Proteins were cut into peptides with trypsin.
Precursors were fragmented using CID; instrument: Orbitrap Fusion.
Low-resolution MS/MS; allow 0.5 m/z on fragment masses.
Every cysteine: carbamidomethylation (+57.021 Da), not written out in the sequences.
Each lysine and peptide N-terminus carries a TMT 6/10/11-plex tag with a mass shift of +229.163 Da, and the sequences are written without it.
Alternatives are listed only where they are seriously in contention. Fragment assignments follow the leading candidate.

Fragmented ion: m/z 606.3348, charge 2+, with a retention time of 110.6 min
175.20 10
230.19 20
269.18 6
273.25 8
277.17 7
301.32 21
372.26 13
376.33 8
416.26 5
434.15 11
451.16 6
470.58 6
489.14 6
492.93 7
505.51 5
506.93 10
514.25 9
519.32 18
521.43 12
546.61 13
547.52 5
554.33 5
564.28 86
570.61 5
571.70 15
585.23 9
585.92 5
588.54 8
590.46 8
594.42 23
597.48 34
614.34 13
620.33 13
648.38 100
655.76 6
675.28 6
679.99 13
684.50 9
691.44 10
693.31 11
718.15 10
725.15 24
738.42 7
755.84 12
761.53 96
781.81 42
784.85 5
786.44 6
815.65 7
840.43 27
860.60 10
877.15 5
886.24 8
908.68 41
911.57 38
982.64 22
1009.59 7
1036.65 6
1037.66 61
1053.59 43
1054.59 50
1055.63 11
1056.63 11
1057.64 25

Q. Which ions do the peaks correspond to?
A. y1 (175.20), a1 (273.25), b1 (301.32), b2 (372.26), y3 (451.16), b3 (519.32), y4 (564.28), parent-H2O 2+ (597.48), b4 (648.38), y5 (693.31), b5 (761.53), y6 (840.43), b6 (908.68), y7 (911.57), a7 (1009.59), b7 (1037.66)

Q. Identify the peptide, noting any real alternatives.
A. {"AAFELFER": "confident"}

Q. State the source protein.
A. RAD50-interacting protein 1 (PAPYR_4774, A0ABQ8UML3), residues 165 to 172.

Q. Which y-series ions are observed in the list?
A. y1, y3, y4, y5, y6 and y7.